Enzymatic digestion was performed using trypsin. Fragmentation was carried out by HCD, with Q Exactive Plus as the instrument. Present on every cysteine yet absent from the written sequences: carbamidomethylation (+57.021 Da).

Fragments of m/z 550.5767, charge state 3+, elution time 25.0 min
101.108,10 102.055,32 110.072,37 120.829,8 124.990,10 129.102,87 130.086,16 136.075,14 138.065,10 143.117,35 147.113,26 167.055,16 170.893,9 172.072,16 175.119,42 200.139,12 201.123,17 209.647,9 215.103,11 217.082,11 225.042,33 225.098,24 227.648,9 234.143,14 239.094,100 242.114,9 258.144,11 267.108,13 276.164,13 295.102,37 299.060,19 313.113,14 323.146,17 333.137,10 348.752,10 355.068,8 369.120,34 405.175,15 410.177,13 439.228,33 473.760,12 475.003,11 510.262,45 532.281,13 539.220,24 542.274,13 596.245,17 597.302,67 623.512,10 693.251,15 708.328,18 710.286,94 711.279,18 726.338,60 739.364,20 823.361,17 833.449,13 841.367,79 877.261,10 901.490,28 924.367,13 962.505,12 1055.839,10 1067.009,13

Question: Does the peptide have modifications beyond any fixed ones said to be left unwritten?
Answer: No, there is none to report.

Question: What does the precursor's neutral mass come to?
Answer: Result 1648.708 Da; calc: (m/z − 1.00728) × 3.

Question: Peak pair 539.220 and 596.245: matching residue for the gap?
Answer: The match is glycine (G): gap 57.025, residue mass 57.021.

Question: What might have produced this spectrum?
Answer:
1. HGQSEGNVDESAYTR [99%]

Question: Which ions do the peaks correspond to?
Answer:
immonium E	102.055
immonium H	110.072
immonium Y	136.075
int(GN)	172.072
y1	175.119
int(VD)	215.103
int(SE)	217.082
y2	276.164
b3	323.146
b8++	405.175
b4	410.177
y3	439.228
y4	510.262
b5	539.220
b6	596.245
y5	597.302
b7-NH3	693.251
y6-H2O	708.328
b7	710.286
y6	726.338
y7-H2O	823.361
y7	841.367
b9	924.367